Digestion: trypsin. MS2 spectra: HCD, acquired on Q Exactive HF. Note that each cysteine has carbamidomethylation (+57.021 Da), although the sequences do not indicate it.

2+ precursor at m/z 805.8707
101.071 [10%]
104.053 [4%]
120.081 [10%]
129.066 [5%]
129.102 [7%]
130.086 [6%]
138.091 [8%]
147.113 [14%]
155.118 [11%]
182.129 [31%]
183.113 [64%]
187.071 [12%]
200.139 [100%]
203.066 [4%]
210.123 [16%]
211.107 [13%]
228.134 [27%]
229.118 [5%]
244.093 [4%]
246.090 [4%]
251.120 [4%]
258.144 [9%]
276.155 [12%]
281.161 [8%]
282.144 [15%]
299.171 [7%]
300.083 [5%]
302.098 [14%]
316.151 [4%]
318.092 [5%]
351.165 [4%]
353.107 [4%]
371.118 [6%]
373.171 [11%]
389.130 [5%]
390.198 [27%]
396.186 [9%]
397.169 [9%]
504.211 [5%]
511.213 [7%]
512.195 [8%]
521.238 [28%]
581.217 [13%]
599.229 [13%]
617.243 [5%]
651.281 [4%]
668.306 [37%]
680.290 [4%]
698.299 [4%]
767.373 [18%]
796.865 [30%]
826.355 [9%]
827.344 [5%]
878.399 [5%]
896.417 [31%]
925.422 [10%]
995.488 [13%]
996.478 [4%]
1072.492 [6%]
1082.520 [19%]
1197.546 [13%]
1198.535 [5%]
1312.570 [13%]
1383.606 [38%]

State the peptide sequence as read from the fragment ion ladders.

For the precursor at m/z 805.8707 in charge state 2+, the neutral mass is 1609.727 Da.

We read the y series from the C-terminus, starting from water plus a proton (19.018):
y1 147.113: +128.095 = K
y2 276.155: +129.042 = E
y3 390.198: +114.043 = N
y4 521.238: +131.040 = M
y5 668.306: +147.068 = F
y6 767.373: +99.067 = V
y7 896.417: +129.044 = E
y8 995.488: +99.071 = V
y9 1082.520: +87.032 = S
y10 1197.546: +115.026 = D
y11 1312.570: +115.024 = D
y12 1383.606: +71.036 = A
From the last y ion to the intact peptide (MH+): 227.13 = a gap, perhaps A + R, or L/I + N, or Q + V

b ladder, read from the N-terminal end, beginning with a proton (1.007):
b2 228.134: +227.127 = a gap, perhaps A + R, or L/I + N, or Q + V
b3 299.171: +71.037 = A

That gives [227.127 Da]ADDSVEVFMNEK; these steps do not settle the rest.

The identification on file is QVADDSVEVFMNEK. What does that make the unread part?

Gap 227.127 -> QV (227.127)
Peptide mass: 1609.729 Da (calculated).

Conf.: firm, 99%
Annotation:
147.113 y(1)
276.155 y(2)
390.198 y(3)
521.238 y(4)
668.306 y(5)
767.373 y(6)
896.417 y(7)
995.488 y(8)
1082.520 y(9)
1197.546 y(10)
1312.570 y(11)
1383.606 y(12)
228.134 b(2)
299.171 b(3)
129.102 y(1)-H2O
130.086 y(1)-NH3
258.144 y(2)-H2O
373.171 y(3)-NH3
504.211 y(4)-NH3
651.281 y(5)-NH3
878.399 y(7)-H2O
210.123 b(2)-H2O
211.107 b(2)-NH3
281.161 b(3)-H2O
282.144 b(3)-NH3
396.186 b(4)-H2O
397.169 b(4)-NH3
511.213 b(5)-H2O
512.195 b(5)-NH3
599.229 b(6)-NH3
698.299 b(7)-NH3
826.355 b(8)-H2O
827.344 b(8)-NH3
925.422 b(9)-H2O
1072.492 b(10)-H2O
101.071 a(1)
200.139 a(2)
796.865 precursor-H2O++
187.071 internal AD
203.066 internal DS
229.118 internal VE
244.093 internal NE
246.090 internal MN
300.083 internal DDS-H2O
302.098 internal ADD
316.151 internal SVE
318.092 internal DDS
389.130 internal ADDS
104.053 immonium M
120.081 immonium F